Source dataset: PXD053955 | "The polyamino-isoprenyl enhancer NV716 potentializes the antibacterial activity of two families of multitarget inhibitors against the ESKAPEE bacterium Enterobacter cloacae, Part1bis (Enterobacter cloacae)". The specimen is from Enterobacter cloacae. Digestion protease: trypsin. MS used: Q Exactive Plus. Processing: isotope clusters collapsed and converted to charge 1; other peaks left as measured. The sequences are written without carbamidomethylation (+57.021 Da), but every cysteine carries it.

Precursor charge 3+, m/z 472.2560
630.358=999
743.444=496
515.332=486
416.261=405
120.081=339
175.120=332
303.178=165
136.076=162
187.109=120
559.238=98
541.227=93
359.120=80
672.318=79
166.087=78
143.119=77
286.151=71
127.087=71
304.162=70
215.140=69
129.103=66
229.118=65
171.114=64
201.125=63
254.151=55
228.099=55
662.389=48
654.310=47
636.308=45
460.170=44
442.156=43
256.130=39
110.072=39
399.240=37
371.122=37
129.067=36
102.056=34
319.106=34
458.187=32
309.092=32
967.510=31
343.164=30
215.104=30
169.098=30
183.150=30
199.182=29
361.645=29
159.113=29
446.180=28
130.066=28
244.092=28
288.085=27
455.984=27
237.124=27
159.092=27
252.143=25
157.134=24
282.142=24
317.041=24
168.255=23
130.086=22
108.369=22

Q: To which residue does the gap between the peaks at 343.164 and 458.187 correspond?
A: Subtraction gives 115.023, which matches the residue mass of aspartate (D) (115.027).

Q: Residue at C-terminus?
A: Arginine, R.

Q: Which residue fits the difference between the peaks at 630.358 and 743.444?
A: The separation is 113.086, consistent with leucine or isoleucine (L/I) at residue mass 113.084.

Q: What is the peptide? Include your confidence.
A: VAGDDTLLDVIQR
Conf.: 0.99
Alternative assignments: none

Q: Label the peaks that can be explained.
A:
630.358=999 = y5
743.444=496 = y6
515.332=486 = y4
416.261=405 = y3
120.081=339 = ?
175.120=332 = y1
303.178=165 = y2
136.076=162 = ?
187.109=120 = int. DV-CO
559.238=98 = b6
541.227=93 = b6-H2O
359.120=80 = int. AGDD
672.318=79 = b7
166.087=78 = ?
143.119=77 = a2
286.151=71 = y2-NH3
127.087=71 = ?
304.162=70 = ?
215.140=69 = int. TL
129.103=66 = ?
229.118=65 = int. LD
171.114=64 = b2
201.125=63 = int. LD-CO
254.151=55 = ?
228.099=55 = ?
662.389=48 = ?
654.310=47 = b7-H2O
636.308=45 = ?
460.170=44 = ?
442.156=43 = ?
256.130=39 = ?
110.072=39 = ?
399.240=37 = y3-NH3
371.122=37 = ?
129.067=36 = int. AG
102.056=34 = ?
319.106=34 = ?
458.187=32 = b5
309.092=32 = ?
967.510=31 = ?
343.164=30 = b4
215.104=30 = int. DV
169.098=30 = ?
183.150=30 = ?
199.182=29 = ?
361.645=29 = ?
159.113=29 = ?
446.180=28 = ?
130.066=28 = ?
244.092=28 = int. AGD
288.085=27 = int. GDD
455.984=27 = ?
237.124=27 = ?
159.092=27 = ?
252.143=25 = ?
157.134=24 = ?
282.142=24 = ?
317.041=24 = ?
168.255=23 = ?
130.086=22 = ?
108.369=22 = ?

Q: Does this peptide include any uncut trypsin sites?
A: There are none.

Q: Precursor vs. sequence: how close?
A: The m/z should be 472.2561 in theory, so the error is -0.1 ppm.

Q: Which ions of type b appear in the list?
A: b2, b4, b5, b6 and b7.

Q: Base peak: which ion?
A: The ion y5 accounts for m/z 630.358: the last 5 residues (DVIQR), charge 1+.